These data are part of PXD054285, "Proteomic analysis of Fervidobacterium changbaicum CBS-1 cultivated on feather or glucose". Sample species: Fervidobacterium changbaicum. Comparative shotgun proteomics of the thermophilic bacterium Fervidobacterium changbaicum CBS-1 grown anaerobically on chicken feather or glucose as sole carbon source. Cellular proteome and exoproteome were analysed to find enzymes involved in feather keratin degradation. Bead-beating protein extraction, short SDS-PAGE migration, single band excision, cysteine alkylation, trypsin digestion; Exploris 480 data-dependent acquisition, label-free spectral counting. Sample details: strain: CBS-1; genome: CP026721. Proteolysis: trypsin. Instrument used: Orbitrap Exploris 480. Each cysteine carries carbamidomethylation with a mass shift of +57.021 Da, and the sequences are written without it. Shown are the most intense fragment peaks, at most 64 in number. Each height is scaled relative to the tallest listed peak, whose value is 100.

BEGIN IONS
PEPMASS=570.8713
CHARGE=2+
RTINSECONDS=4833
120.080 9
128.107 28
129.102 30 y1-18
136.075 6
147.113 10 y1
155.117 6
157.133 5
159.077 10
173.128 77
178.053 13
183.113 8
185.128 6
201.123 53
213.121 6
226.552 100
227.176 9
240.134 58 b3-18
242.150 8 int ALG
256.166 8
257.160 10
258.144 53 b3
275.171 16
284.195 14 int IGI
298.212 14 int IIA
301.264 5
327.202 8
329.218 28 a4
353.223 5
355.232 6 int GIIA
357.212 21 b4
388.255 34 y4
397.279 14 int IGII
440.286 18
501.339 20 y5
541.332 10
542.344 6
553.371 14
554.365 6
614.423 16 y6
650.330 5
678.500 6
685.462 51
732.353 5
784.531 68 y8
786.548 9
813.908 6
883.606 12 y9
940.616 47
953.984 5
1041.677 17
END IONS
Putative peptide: SGLVIGIIALGK
Conf.: 0.80
Next best: SLGVIGIIALGK 0.15
Two adjacent residues could be the other way round.
Observed mass: 1139.728 Da